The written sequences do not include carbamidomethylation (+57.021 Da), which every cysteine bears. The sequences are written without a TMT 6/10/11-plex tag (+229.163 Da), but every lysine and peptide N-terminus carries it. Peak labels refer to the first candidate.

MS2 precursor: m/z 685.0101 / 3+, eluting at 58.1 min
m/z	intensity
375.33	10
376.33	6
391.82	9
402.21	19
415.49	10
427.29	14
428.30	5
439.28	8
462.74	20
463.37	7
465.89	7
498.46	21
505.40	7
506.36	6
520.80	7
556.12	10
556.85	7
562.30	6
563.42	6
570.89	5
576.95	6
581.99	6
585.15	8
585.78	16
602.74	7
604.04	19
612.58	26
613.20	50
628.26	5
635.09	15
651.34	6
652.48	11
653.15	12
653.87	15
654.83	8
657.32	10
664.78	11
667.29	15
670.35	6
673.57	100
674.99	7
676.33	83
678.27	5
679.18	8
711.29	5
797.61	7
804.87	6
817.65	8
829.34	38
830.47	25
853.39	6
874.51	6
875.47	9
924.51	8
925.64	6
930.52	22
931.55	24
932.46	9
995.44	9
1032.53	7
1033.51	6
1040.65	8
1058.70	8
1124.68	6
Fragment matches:
  375.33 y3
  402.21 b2
  415.49 y8^2
  465.89 y9^2
  498.46 b9^2
  562.30 b10^2
  604.04 b11-H2O^2
  613.20 b11^2
  652.48 b12-H2O^2
  657.32 a5
  667.29 b5-H2O
  676.33 y14-NH3^2 or y14-H2O^2
  829.34 y8
  830.47 y8 M+1
  853.39 b7
  924.51 b8
  925.64 b8 M+1
  930.52 y9
  995.44 b9
  1058.70 y10
Sequence: GDPGEPAAAQTPTNAAAER
Posterior probability: 90%
Modified residues: only the fixed ones; Monoisotopic mass: 2052.0075 Da; Precursor mass error: +0.5 ppm; Intensity explained: 44%; Bond coverage: 7 of 18; From protein: BRCT domain-containing protein (PAPYR_730, A0ABQ8UUB9); Location: 1039-1057; Protein's organism: Paratrimastix pyriformis; Order not shown by the fragments: G1-D2, P3-A7, P12-A16, A17-R19

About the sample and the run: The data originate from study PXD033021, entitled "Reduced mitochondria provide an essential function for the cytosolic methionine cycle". The sample comes from Paratrimastix pyriformis. Conditions of this sample: material: cells; tmt channels: differential centrifugation subcellular fractions (LOPIT). Proteins were subjected to digestion with trypsin. The peptide ions were fragmented by CID; the mass spectrometer was Orbitrap Fusion. Expect fragment mass errors of up to 0.5 m/z.